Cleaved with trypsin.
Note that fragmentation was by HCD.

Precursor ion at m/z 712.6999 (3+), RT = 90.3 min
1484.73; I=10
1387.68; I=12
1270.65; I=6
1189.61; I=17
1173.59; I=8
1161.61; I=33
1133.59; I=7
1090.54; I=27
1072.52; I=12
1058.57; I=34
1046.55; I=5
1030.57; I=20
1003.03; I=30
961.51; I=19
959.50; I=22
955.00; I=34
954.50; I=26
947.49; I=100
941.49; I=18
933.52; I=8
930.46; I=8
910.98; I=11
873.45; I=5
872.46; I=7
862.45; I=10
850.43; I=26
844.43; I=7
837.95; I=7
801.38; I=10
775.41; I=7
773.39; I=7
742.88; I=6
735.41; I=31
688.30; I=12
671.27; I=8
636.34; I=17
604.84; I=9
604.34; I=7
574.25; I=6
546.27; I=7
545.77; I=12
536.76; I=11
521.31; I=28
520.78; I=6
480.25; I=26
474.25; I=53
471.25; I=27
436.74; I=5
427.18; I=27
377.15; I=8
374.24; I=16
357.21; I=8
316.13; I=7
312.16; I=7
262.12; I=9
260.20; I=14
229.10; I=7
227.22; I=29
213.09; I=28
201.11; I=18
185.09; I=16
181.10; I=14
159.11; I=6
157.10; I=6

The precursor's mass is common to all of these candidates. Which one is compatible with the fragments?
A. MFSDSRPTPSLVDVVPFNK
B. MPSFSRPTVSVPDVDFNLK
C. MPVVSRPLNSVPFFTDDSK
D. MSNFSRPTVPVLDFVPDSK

Best fit: B

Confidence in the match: 99%
Explained peaks: y2 = 260.20, y3 = 374.24, y4 = 521.31, y5 = 636.34, y6 = 735.41, y7 = 850.43, y8 = 947.49, y8(2+) = 474.25, y9 = 1046.55, y10 = 1133.59, y16(2+) = 910.98, y17(2+) = 954.50, y18(2+) = 1003.03, b2 = 229.10, b3 = 316.13, b10 = 1090.54, b10(2+) = 545.77, b11 = 1189.61, y3-17 = 357.21, y8-17 = 930.46, b10-18 = 1072.52, b10-18(2+) = 536.76, a2 = 201.11, a11 = 1161.61, internal PS-28 = 157.10, internal PS = 185.09, internal PD = 213.09, internal FN = 262.12, internal VPD = 312.16, internal DFN = 377.15, internal PDVD = 427.18, internal PDVDF = 574.25, internal PDVDFN = 688.30, y17(2+)+i = 955.00